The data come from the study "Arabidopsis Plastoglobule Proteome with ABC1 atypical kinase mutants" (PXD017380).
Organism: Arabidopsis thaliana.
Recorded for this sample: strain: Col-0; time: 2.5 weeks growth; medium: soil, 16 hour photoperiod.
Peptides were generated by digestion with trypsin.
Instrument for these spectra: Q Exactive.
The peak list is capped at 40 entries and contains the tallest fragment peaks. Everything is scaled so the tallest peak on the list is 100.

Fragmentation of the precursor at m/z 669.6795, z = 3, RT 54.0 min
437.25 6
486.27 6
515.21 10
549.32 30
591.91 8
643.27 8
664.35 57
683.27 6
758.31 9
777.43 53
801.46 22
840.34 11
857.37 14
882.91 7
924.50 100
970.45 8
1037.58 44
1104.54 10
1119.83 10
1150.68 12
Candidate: DVNE[Carbamidomethyl]QDVLLFIDNIFR (40%); [Carbamidomethyl]-DVNEQDVLLFIDNIFR (15%); D[Carbamidomethyl]VNEQDVLLFIDNIFR (15%); another sequence or form (30%)
The peaks do not settle the modification site.
Matched peaks (first sequence): 515.21 (b_4), 549.32 (y_4), 643.27 (b_5), 664.35 (y_5), 777.43 (y_6), 840.34 (b_7-NH3), 857.37 (b_7), 924.50 (y_7), 970.45 (b_8), 1037.58 (y_8), 1150.68 (y_9)